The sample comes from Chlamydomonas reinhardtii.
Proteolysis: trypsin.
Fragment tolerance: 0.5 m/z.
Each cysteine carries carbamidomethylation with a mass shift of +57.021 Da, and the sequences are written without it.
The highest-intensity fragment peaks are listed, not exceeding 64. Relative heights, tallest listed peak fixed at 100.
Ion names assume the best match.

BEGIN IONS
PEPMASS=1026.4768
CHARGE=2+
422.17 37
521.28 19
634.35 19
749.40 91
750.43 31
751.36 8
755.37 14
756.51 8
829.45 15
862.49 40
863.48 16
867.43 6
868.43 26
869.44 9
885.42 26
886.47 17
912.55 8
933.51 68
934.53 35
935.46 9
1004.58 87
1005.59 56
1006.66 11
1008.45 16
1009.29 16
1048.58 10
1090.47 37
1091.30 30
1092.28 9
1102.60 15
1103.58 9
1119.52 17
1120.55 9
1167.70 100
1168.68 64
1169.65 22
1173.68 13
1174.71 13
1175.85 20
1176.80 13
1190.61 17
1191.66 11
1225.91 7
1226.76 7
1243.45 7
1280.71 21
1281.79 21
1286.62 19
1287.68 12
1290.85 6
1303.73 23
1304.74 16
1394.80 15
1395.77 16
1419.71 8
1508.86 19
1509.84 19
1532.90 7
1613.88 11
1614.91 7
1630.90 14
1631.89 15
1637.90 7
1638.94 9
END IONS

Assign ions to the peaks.
y3+ +CDK = 422.17, y4+ +V = 521.28, y5+ +L = 634.35, y6+ +D = 749.40, y7+ +I = 862.49, y8+ +A = 933.51, y9+ +A = 1004.58, y10+ +Y = 1167.70, y11+ +L = 1280.71, y12+ +N = 1394.80, y13+ +N = 1508.86, y14+ +E = 1637.90, y16++ +DA = 912.55, b8+ = 885.42, b9+ +Y = 1048.58, b10+ +A = 1119.52, b11+ +A = 1190.61, b12+ +I = 1303.73, b15+ +DLV = 1630.90, b7-NH3+ = 755.37, b8-H2O+ = 867.43, b8-NH3+ = 868.43, b10-NH3+ = 1102.60, b12-NH3+ = 1286.62, b15-NH3+ = 1613.88, y6+ iso1 = 750.43, b7-NH3+ iso1 = 756.51, y7+ iso1 = 863.48, b8-NH3+ iso1 = 869.44, b8+ iso1 = 886.47, y8+ iso1 = 934.53, y9+ iso1 = 1005.59, b10-NH3+ iso1 = 1103.58, b10+ iso1 = 1120.55, y10+ iso1 = 1168.68, b11+ iso1 = 1191.66, y11+ iso1 = 1281.79, b12-NH3+ iso1 = 1287.68, b12+ iso1 = 1304.74, y12+ iso1 = 1395.77, y13+ iso1 = 1509.84, b15-NH3+ iso1 = 1614.91, b15+ iso1 = 1631.89

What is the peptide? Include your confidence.
VEDAENNLYAAIDLVCDK (confident)

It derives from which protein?
Sigma 54 modulation/S30EA ribosomal protein C-terminal domain-containing protein (CHLRE_05g237450v5, A0A2K3DSW0), residues 142 to 159.

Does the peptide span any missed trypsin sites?
None present.

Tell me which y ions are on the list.
y3, y4, y5, y6, y7, y8, y9, y10, y11, y12, y13, y14 and y16.

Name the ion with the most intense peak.
m/z: 1167.70 | Ion: y10+ | Description: the last 10 residues (YAAIDLVCDK), charge 1+